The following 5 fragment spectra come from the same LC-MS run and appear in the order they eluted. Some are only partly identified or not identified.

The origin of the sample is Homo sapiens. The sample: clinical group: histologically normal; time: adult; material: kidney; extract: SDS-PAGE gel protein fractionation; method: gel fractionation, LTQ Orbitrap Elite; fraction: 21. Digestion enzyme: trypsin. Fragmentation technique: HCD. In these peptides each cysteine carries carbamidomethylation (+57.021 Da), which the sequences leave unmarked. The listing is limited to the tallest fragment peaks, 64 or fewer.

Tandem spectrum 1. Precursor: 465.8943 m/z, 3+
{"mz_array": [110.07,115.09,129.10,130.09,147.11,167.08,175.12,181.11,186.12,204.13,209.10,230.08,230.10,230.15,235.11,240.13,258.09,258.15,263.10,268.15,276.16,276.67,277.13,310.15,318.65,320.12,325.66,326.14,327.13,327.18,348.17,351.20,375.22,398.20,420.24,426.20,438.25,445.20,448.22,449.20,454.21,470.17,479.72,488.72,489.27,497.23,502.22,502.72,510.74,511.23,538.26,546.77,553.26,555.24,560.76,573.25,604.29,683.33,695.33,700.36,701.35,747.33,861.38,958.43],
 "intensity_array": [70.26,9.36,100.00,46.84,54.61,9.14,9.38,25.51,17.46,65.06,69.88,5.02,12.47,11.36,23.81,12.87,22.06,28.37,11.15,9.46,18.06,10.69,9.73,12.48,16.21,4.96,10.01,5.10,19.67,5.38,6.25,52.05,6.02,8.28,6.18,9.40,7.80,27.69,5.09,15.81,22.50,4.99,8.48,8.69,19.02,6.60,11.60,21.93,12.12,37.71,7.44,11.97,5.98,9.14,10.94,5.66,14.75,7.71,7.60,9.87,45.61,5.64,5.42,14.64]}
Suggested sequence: HATKPCPN(deam)NVEK (almost certain)
Precursor neutral mass: 1394.661 Da
Ion assignments: {"110.07": "H immonium", "129.10": "y1-H2O+", "130.09": "y1-NH3+", "147.11": "y1+", "181.11": "a2+", "209.10": "b2+", "230.08": "int(N(deam)N)", "230.10": "int(PC-CO)", "230.15": "int(TK)", "258.09": "int(PC)", "258.15": "y2-H2O+", "268.15": "b5++", "276.16": "y2+", "310.15": "b3+", "327.13": "int(PN(deam)N)", "348.17": "b6++", "375.22": "y3+", "420.24": "b4-H2O+", "426.20": "int(PN(deam)NV)", "438.25": "b4+", "445.20": "b8-H2O++", "454.21": "b8++", "470.17": "int(PCPN(deam))", "479.72": "y8++", "489.27": "y4+", "502.22": "b9-H2O++", "502.72": "b9-NH3++", "511.23": "b9++", "555.24": "int(PN(deam)NVE)", "560.76": "b10++", "604.29": "y5+", "683.33": "y6-H2O+", "695.33": "b6+", "701.35": "y6+", "861.38": "y7+", "958.43": "y8+"}

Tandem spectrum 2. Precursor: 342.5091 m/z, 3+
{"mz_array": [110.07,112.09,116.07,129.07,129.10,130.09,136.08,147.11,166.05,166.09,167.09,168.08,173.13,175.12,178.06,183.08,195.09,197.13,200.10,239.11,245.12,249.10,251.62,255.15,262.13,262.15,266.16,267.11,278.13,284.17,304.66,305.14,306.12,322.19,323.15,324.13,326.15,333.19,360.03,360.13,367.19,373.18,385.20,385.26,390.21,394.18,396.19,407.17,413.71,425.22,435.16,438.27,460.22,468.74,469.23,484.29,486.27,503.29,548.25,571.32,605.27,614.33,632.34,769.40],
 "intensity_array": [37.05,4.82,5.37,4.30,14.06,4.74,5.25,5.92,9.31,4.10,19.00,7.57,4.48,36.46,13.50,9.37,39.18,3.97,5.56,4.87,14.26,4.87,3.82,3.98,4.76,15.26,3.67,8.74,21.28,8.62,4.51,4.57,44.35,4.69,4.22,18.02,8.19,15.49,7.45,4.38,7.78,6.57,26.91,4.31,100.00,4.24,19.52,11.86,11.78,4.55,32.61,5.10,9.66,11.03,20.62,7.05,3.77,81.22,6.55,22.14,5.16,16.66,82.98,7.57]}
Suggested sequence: AQGHELGASR (almost certain)
Precursor neutral mass: 1024.505 Da
Ion assignments: {"110.07": "H immonium", "112.09": "R-NH3 immonium", "129.07": "int(GA)", "167.09": "int(GH-CO)", "175.12": "y1+", "183.08": "b2-NH3+", "195.09": "int(GH)", "200.10": "b2+", "239.11": "b3-H2O+", "245.12": "y2-NH3+", "249.10": "int(HE-H2O)", "262.15": "y2+", "267.11": "int(HE)", "306.12": "int(GHE-H2O)", "323.15": "int(QGH)", "324.13": "int(GHE)", "333.19": "y3+", "373.18": "y4-NH3+", "385.20": "y7++", "390.21": "y4+", "394.18": "b4+", "413.71": "y8++", "468.74": "y9-H2O++", "469.23": "y9-NH3++", "486.27": "y5-NH3+", "503.29": "y5+", "614.33": "y6-H2O+", "632.34": "y6+", "769.40": "y7+"}

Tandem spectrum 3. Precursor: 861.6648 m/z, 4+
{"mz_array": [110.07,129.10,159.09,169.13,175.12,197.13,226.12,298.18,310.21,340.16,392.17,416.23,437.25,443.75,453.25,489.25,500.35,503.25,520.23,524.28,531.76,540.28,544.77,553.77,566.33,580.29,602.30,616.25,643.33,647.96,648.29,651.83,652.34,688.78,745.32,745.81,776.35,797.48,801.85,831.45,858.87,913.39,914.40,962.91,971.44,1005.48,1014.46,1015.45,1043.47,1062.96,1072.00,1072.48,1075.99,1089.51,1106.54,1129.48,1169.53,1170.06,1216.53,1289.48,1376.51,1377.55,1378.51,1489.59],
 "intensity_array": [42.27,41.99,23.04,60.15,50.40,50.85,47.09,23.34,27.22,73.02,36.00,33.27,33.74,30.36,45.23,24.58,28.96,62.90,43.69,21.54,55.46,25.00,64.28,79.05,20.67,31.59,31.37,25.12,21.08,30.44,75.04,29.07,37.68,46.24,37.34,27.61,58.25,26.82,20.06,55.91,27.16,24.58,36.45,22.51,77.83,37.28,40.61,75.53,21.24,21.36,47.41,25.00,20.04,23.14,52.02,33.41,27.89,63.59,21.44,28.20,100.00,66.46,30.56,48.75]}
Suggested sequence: (carb)-VSIHSLGHMTPVLSPQNLLSCDTHQQQGCR (almost certain)
Precursor neutral mass: 3442.630 Da
Ion assignments: {"110.07": "H immonium", "169.13": "int(PV-CO)", "175.12": "y1+", "197.13": "int(PV)", "226.12": "int(PQ)", "298.18": "int(TPV)", "310.21": "int(PVL)", "340.16": "int(PQN)", "392.17": "y3+", "453.25": "int(PQNL)", "503.25": "b9++", "520.23": "y4+", "544.77": "b10-H2O++", "553.77": "b10++", "566.33": "int(PQNLL)", "602.30": "b11++", "647.96": "y16+++", "648.29": "y5+", "651.83": "b12++", "652.34": "b18+++", "688.78": "y11++", "745.32": "y12++", "776.35": "y6+", "801.85": "y13++", "858.87": "y14++", "913.39": "y7+", "914.40": "y15-NH3++", "962.91": "y16-NH3++", "971.44": "y16++", "1014.46": "y8+", "1106.54": "b10+", "1129.48": "y9+"}

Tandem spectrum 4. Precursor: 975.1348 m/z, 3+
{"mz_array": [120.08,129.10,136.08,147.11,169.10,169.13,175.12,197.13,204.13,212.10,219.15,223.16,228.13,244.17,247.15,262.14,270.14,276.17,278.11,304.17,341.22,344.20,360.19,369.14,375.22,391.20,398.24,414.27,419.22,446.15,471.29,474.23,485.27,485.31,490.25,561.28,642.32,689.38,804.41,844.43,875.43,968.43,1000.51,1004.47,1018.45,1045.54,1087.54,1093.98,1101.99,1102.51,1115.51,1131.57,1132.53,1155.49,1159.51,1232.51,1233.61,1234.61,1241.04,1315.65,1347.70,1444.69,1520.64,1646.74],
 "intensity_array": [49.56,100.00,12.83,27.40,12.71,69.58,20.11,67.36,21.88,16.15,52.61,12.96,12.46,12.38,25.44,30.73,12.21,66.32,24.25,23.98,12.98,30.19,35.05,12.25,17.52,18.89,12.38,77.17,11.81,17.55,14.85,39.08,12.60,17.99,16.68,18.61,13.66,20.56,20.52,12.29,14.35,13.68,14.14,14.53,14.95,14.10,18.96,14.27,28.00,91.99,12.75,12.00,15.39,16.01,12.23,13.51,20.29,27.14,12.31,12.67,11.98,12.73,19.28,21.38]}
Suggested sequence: VFPVYNPATGEQVCEVQEADKADIDK isolated at M+1 (about even) / VFPVYNPATGEQ(deam)VCEVQEADKADIDK (about even)
Deamidation and a 13C precursor both add about 1 Da.
Precursor neutral mass: 2922.383 Da (M+1 peak)
Ion assignments for the first candidate: {"120.08": "F immonium", "129.10": "y1-H2O+", "136.08": "Y immonium", "147.11": "y1+", "219.15": "a2+", "247.15": "b2+", "262.14": "y2+", "270.14": "int(PAT)", "344.20": "b3+", "360.19": "int(PVY)", "375.22": "y3+", "474.23": "int(PVYN)", "490.25": "y4+", "561.28": "y5+", "642.32": "int(PVYNPA)", "689.38": "y6+", "804.41": "y7+", "1004.47": "y9+", "1115.51": "y10-NH3+", "1132.53": "y10+"}

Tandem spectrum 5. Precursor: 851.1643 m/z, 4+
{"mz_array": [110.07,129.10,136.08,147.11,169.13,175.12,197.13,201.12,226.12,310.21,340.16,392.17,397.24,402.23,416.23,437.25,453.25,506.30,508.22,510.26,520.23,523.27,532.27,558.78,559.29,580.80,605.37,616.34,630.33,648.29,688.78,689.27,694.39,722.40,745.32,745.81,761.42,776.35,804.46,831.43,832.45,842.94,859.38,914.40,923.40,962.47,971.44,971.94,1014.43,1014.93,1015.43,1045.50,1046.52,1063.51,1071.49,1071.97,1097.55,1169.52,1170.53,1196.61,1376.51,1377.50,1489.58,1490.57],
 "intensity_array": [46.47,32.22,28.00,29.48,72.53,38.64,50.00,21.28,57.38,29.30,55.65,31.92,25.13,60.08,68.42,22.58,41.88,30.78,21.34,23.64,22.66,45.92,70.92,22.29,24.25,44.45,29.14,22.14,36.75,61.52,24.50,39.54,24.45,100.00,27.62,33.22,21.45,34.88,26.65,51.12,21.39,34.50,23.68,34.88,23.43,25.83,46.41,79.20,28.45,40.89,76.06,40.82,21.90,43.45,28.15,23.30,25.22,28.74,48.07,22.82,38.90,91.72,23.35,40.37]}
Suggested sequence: VSIHSLGHMTPVLSPQNLLSCDTHQQQGCR isolated at M+1 (more likely than not) / VSIHSLGHMTPVLSPQNLLSCDTHQ(deam)QQGCR (less likely)
Precursor neutral mass: 3400.628 Da (M+1 peak)
Ion assignments for the first candidate: {"110.07": "H immonium", "175.12": "y1+", "310.21": "int(PVL)", "340.16": "int(PQN)", "392.17": "y3+", "397.24": "int(PVLS)", "416.23": "b8++", "437.25": "b4+", "453.25": "int(PQNL)", "520.23": "y4+", "523.27": "b10-H2O++", "532.27": "b10++", "580.80": "b11++", "630.33": "b12++", "648.29": "y5+", "688.78": "y11++", "694.39": "b7+", "745.32": "y12++", "745.81": "y12++ isotope", "776.35": "y6+", "842.94": "b16++", "914.40": "y15-NH3++", "971.44": "y16++", "971.94": "y16++ isotope", "1071.49": "y18++"}